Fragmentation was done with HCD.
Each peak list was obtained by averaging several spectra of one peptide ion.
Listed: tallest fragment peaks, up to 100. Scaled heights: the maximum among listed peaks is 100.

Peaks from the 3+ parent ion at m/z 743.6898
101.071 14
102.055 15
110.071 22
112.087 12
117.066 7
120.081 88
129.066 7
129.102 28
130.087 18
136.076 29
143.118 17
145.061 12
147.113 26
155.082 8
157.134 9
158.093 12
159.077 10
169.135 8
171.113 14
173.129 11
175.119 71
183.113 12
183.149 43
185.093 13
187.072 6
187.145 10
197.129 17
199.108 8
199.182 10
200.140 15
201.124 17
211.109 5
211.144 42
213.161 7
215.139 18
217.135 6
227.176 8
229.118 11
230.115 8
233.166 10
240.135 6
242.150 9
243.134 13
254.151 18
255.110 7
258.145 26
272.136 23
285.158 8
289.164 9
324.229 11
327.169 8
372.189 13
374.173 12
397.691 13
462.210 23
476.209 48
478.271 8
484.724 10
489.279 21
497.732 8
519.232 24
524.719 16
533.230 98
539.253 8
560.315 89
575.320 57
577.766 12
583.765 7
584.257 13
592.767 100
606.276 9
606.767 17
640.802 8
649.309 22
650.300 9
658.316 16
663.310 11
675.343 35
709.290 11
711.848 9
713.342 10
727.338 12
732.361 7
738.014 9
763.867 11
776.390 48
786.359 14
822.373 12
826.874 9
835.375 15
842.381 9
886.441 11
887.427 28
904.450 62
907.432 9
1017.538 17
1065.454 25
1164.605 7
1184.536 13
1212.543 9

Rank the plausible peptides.
SGLNLEGLENFIQTDASINR with a potassium ion in place of a proton (+37.956 Da); the site is not settled (99%)

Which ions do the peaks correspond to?
y1+ +R 175.119; y2+ +N 289.164; y4+ +SI 489.279; y5+ +A 560.315; y6+ +D 675.343; y7+ +T 776.390; y8+ +Q 904.450; y9+ +I 1017.538; y10+ +F 1164.605; b2+ +SG 145.061; b3+ +L 258.145; b4+ +N 372.189; b7+ +LE(k)G 709.290; b8+ +L 822.373; b10+ +EN 1065.454; b11+ +F 1212.543; y1-NH3+ 158.093; y2-NH3+ 272.136; y6-NH3+ 658.316; y8-H2O+ 886.441; y8-NH3+ 887.427; b3-H2O+ 240.135; a2+ 117.066; a11+ 1184.536; prec-NH3+++ 738.014; GLN internal 285.158; immonium Q 101.071; immonium E 102.055; immonium R-NH3 112.087; immonium F 120.081

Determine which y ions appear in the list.
y1, y2, y4, y5, y6, y7, y8, y9 and y10.

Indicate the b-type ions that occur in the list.
b2, b3, b4, b7, b8, b10 and b11.

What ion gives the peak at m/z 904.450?
m/z 904.450 is due to y8+, that is, the last 8 residues (QTDASINR), charge 1+.